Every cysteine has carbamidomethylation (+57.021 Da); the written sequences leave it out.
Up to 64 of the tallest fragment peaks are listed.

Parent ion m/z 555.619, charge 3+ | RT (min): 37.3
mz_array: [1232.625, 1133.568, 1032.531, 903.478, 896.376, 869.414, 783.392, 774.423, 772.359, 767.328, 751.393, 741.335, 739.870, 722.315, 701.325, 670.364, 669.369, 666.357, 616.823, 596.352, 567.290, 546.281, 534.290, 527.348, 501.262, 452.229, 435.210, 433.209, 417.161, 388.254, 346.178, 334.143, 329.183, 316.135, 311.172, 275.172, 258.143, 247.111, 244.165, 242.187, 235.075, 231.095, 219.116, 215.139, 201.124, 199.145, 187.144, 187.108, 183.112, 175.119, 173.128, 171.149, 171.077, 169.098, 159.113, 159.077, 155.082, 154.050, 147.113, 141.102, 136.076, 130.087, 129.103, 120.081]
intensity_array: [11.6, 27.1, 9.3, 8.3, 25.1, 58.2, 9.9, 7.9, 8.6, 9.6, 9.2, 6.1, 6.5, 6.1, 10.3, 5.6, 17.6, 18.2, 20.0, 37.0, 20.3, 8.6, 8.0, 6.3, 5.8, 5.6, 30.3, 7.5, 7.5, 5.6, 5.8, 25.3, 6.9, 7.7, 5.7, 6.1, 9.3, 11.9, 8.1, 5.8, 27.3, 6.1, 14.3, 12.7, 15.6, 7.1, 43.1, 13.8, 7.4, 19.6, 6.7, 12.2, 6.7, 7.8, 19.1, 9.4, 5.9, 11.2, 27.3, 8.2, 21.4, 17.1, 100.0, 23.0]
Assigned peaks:
  147.113 y1 +K
  275.172 y2 +Q
  388.254 y3 +L
  903.478 y7
  1032.531 y8 +E
  1133.568 y9 +T
  567.290 y9++
  1232.625 y10 +V
  616.823 y10++
  666.357 y11++ +V
  739.870 y12++ +M[+15.9949]
  783.392 y13++ +S
  187.108 b2 +VS
  334.143 b3 +M[+15.9949]
  433.209 b4 +V
  129.103 y1-H2O
  130.087 y1-NH3
  258.143 y2-NH3
  751.393 y13-CH4SO++
  169.098 b2-H2O
  316.135 b3-H2O
  159.113 a2
  534.290 prec-CH4SO+++
  346.178 int. M[+15.9949]VV
Proposed peptide: VSM[+15.9949]VVTEEEEKLQK
Match confidence: confident
Share of listed intensity explained: 42% | Cleavages seen: 10 of 13 | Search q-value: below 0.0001 | Observed mass: 1663.835 Da

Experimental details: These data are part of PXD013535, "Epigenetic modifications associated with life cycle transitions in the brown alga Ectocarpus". organism=Ectocarpus siliculosus. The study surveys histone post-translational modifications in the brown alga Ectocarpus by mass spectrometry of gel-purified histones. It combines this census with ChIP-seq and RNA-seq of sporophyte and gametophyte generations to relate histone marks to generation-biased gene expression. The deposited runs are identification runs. The digestion used trypsin. The spectra come from Q Exactive HF-X, and fragmentation was by HCD.